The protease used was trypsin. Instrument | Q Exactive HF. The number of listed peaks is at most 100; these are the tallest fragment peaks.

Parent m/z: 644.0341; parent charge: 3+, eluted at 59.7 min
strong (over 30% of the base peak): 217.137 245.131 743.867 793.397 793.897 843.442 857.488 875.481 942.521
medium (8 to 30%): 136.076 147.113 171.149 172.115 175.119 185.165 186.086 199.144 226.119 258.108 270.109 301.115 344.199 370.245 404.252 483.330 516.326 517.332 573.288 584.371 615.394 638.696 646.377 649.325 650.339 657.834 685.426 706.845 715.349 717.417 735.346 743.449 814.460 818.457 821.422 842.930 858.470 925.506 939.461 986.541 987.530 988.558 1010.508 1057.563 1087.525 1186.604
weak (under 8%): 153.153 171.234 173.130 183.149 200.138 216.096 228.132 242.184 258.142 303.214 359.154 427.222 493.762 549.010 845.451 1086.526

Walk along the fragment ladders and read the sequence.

In neutral form, the 3+ precursor at m/z 644.0341 has a mass of 1929.080 Da.

y series, reading in from the C-terminus, initial value water plus a proton (19.018):
y1 147.113: +128.095 = K
y3 404.252: +257.139 = a gap that could be E + K, or R + T
y4 517.332: +113.080 = L/I
y5 646.377: +129.045 = E
y6 717.417: +71.040 = A
y7 818.457: +101.040 = T
y8 875.481: +57.024 = G
y9 988.558: +113.077 = L/I
What is left from the last y ion to MH+: 941.53 = a stretch of undetermined residues

Series: b; read from: N-terminus; start: a proton (1.007):
b2 242.184: +241.177 = a gap that could be K + L/I
b3 370.245: +128.061 = Q
b4 483.330: +113.085 = L/I
b5 584.371: +101.041 = T
b6 685.426: +101.055 = T
b7 814.460: +129.034 = E
b8 942.521: +128.061 = Q

Partial sequence: [241.177]QLTTEQLGTAEL[257.139]K. Each L may be isoleucine.

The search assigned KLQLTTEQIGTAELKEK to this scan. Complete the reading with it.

241.177 Da is KL, whose residues add up to 241.179.
257.139 Da is KE, whose residues add up to 257.138.
Whole peptide: calculated 1929.078 Da, measured 1929.080.

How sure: 99%
Peaks accounted for: y1 147.113, y3 404.252, y4 517.332, y5 646.377, y6 717.417, y7 818.457, y8 875.481, y9 988.558, b2 242.184, b3 370.245, b4 483.330, b5 584.371, b6 685.426, b7 814.460, b8 942.521, y2-H2O 258.142, y8-H2O 857.488, y8-NH3 858.470, b8-NH3 925.506, internal TEQ 359.154